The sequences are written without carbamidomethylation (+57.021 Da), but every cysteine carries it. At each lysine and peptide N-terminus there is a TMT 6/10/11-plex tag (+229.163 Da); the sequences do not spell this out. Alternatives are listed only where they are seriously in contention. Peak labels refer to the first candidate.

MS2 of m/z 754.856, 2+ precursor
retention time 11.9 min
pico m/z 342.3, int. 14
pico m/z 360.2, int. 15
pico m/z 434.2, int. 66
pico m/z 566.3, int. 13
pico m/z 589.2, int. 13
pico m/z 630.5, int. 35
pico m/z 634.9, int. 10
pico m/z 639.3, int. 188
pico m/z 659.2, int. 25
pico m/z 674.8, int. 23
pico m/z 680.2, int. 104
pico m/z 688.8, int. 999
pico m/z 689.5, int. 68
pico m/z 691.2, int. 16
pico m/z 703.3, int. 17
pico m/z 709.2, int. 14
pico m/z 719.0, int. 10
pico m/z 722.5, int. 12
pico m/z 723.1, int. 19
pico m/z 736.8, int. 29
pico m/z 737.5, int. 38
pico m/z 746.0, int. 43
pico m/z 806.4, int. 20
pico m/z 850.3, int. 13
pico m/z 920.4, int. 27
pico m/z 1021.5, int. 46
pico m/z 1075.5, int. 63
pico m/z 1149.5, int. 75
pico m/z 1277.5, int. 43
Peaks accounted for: 360.2 (y_3) | 1075.5 (y_9) | 434.2 (b_2) | 806.4 (b_5) | 920.4 (b_6) | 1021.5 (b_7) | 1149.5 (b_8) | 1277.5 (b_9) | 639.3 (b_9++) | 746.0 (parent-H2O++)
Matches:
1) GM(ox)PQM(ox)NTQQVN 0.99
PTMs: oxidation on M2 and oxidation on M5 | Molecular formula: C57[13C]4H102N17[15N]O22S2 | Monoisotopic mass: 1507.6962 Da | Backbone bonds with an ion: 6 of 10 | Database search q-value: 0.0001 | From protein: Caprin-1 (CAPRIN1, Q14444) | Order not shown by the fragments: G1-M2, P3-M5, V10-N11

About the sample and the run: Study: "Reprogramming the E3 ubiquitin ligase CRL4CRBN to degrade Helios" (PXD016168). Species of origin: Homo sapiens. Recorded for this sample: run type: fraction series; strain: Jurkat; material: cells; health: T-cell acute lymphoblastic leukemia cell line; time: 4 hours; tmt channels: vehicle (DMSO) x3, ALV1 1 µM, ALV2 1 µM; fraction: 6. For digestion, trypsin was used. Instrument = Orbitrap Fusion Lumos; fragmentation = CID. Fragment tolerance: 0.5 m/z.